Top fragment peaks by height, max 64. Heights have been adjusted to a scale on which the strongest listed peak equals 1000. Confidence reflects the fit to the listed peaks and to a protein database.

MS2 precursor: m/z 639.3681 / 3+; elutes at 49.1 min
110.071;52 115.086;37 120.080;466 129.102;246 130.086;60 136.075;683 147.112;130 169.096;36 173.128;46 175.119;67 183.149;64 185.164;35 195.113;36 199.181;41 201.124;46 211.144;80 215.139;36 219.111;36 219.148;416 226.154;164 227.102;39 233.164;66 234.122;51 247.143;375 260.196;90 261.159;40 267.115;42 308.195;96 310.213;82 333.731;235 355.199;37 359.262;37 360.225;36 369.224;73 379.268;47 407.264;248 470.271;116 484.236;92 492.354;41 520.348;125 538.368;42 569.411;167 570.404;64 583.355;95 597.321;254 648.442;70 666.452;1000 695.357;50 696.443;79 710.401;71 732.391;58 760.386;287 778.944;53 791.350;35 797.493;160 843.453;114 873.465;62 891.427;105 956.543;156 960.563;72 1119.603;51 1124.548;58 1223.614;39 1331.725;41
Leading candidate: VFLPKEELYMPPLVIK
Match probability: 99%
Modified residues: none
Calculated mass: 1915.0893 Da
Mass error: -3.5 ppm
Explained intensity: 77%
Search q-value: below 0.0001
Protein match: Myoferlin (MYOF, Q9NZM1)
Protein positions: 1361-1376
Organism: Homo sapiens
Residues whose order the peaks leave open: V1-F2, P4-K5, P11-L13
Assigned peaks: [(120.080, "imm F"), (129.102, "y1-H2O"), (130.086, "y1-NH3"), (136.075, "imm Y"), (147.112, "y1"), (183.149, "internal-LP-CO"), (195.113, "internal-PP"), (211.144, "internal-LP"), (219.148, "a2"), (226.154, "internal-PK"), (233.164, "internal-FL-CO"), (247.143, "b2"), (260.196, "y2"), (261.159, "internal-FL"), (308.195, "internal-PPL"), (310.213, "internal-PLV"), (333.731, "y6^2"), (355.199, "internal-PKE"), (359.262, "y3"), (360.225, "b3"), (407.264, "internal-PPLV"), (484.236, "internal-PKEE"), (520.348, "internal-PPLVI"), (597.321, "internal-PKEEL"), (666.452, "y6"), (760.386, "internal-PKEELY"), (778.944, "y13^2"), (797.493, "y7"), (843.453, "b7"), (956.543, "b8"), (960.563, "y8"), (1119.603, "b9"), (1331.725, "y11")]

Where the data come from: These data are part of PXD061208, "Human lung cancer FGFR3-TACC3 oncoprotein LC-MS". The biological material was derived from Homo sapiens. Sample details: strain: A549; material: cell lysate immunoprecipitate; genotype: FGFR3 overexpression; extract: anti-FLAG immunoprecipitation. The protease here was trypsin. MS2 spectra: HCD, acquired on Orbitrap Exploris 480.